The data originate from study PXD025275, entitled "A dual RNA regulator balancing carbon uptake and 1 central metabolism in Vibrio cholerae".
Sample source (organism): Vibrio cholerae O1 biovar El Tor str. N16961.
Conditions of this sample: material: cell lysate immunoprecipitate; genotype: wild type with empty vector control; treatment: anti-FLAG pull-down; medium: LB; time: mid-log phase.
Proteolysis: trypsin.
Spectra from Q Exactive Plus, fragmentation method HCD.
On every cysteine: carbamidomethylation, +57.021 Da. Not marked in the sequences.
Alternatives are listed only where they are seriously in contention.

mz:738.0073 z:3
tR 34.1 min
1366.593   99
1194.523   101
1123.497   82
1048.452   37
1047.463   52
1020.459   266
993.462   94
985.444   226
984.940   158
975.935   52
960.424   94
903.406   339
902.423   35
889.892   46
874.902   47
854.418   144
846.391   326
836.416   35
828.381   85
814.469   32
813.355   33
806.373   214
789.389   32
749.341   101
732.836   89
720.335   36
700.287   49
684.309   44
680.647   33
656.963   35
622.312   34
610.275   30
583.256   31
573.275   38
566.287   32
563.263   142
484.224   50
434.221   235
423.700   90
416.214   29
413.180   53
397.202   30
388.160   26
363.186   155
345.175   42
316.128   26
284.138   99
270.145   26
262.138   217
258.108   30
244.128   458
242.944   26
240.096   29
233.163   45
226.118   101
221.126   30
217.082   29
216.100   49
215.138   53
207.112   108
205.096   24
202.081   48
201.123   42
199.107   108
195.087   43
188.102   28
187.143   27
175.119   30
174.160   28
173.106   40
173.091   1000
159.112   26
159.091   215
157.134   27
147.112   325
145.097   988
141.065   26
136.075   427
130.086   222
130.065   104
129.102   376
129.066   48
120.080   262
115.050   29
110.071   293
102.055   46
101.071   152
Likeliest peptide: TAAYGHFGREEFPWEATDK
Estimated probability: 99%
Modified residues: none
Precursor error: -0.9 ppm
Matched intensity: 80%
Cleavages seen: 14 of 18
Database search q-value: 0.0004
From protein: S-adenosylmethionine synthase (metK, Q9KUP3)
Species: Vibrio cholerae
Order not shown by the fragments: T1-A2, G8-E11
Matched peaks: y1 at 147.11, y2 at 262.14, y3 at 363.19, y4 at 434.22, y5 at 563.26, y6 at 749.34, y7 at 846.39, y7^2 at 423.70, y8 at 993.46, y12^2 at 732.84, y13^2 at 806.37, y14^2 at 874.90, y15^2 at 903.41, y16^2 at 984.94, y16^3 at 656.96, y17^2 at 1020.46, b2 at 173.09, b3 at 244.13, b11^2 at 610.28, b12 at 1366.59, b15^2 at 889.89, b17^2 at 975.94, y1-H2O at 129.10, y1-NH3 at 130.09, y3-H2O at 345.18, y4-H2O at 416.21, y7-H2O at 828.38, y18-NH3^2 at 1047.46, b3-H2O at 226.12, b6-H2O at 583.26, a2 at 145.10, internal GH at 195.09, internal FG at 205.10, internal TD at 217.08, internal PW at 284.14, internal WE at 316.13, internal PWE at 413.18, internal PWEATD at 700.29, imm. E at 102.06, imm. H at 110.07, imm. F at 120.08, imm. Y at 136.08, imm. W at 159.09, y16^2+i at 985.44